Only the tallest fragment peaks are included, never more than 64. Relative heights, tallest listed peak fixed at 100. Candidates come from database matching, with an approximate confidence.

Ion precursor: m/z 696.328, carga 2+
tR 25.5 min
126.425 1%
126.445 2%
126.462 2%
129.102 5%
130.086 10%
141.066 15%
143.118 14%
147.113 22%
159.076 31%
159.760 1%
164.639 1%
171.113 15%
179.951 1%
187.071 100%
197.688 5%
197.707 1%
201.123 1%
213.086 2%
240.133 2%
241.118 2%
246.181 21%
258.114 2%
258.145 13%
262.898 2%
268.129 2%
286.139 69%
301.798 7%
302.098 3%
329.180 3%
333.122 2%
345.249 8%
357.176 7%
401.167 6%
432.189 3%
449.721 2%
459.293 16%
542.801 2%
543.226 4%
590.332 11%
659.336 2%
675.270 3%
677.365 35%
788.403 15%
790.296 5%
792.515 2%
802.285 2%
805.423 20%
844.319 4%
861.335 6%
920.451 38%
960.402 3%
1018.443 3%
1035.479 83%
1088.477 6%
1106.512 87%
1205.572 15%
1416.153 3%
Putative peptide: GEVADDQSMNVVK
Certainty: 0.99
Formula: C56H94N16O23S
Monoisotopic mass: 1390.6398 Da
Cleavage: one end was not made by the enzyme
Order not fixed by the main ion series: G1-E2
Annotated peaks:
mz,ion
129.102,y1-H2O
130.086,y1-NH3
143.118,VA-CO internal
147.113,y1
159.076,a2
171.113,VA internal
187.071,b2
246.181,y2
258.145,a3
268.129,b3-H2O
286.139,b3
302.098,ADD internal
329.180,a4
333.122,SMN internal
345.249,y3
357.176,b4
401.167,VADD internal
432.189,SMNV internal
459.293,y4
590.332,y5
677.365,y6
788.403,y7-NH3
805.423,y7
920.451,y8
1018.443,y9-NH3
1035.479,y9
1106.512,y10
1205.572,y11

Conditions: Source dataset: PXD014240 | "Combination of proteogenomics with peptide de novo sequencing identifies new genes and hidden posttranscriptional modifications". Sample species: Sordaria macrospora. The sample: strain: R19027 (wild type); genotype: wild type; genome: PRJNA391581; material: mycelium; time: 7 days; medium: BMM liquid medium; method: trypsin digestion, pH 8. Proteolysis: trypsin.